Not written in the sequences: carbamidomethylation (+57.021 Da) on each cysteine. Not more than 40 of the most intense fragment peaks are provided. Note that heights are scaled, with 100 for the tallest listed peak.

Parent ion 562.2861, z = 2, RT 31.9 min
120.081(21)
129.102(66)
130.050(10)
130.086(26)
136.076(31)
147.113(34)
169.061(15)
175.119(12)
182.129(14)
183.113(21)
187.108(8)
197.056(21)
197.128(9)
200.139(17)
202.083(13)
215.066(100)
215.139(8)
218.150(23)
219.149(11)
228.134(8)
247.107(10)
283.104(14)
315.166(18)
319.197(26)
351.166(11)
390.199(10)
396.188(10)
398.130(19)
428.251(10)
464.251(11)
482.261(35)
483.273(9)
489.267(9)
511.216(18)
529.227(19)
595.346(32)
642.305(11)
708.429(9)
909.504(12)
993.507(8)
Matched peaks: {"129.102": "y1-H2O+", "130.050": "a1+", "130.086": "y1-NH3+", "136.076": "Y immonium", "147.113": "y1+", "197.056": "b2-H2O+", "200.139": "y2-H2O+", "202.083": "SN internal", "215.066": "b2+", "218.150": "y2+", "228.134": "NI internal", "315.166": "SNI internal", "319.197": "y3+", "398.130": "b4-H2O+", "428.251": "SNII internal", "464.251": "y4-H2O+", "482.261": "y4+", "511.216": "b5-H2O+", "529.227": "b5+", "595.346": "y5+", "642.305": "b6+", "708.429": "y6+", "909.504": "y8+"}
Candidate: (+42.01)-DGSNIIYTAK
Probability: 99%
Molecular formula: C49H78N12O18 | Calculated mass: 1122.5557 Da | Precursor mass error: +1.7 ppm | Backbone bonds with an ion: 7 of 9 | Precursor neutral mass: 1122.558 Da | Stretches of unproven order: D1-G2, S3-N4

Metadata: In terms of species, the sample is from Homo sapiens. Proteolysis: trypsin. The experiment used HCD for fragmentation.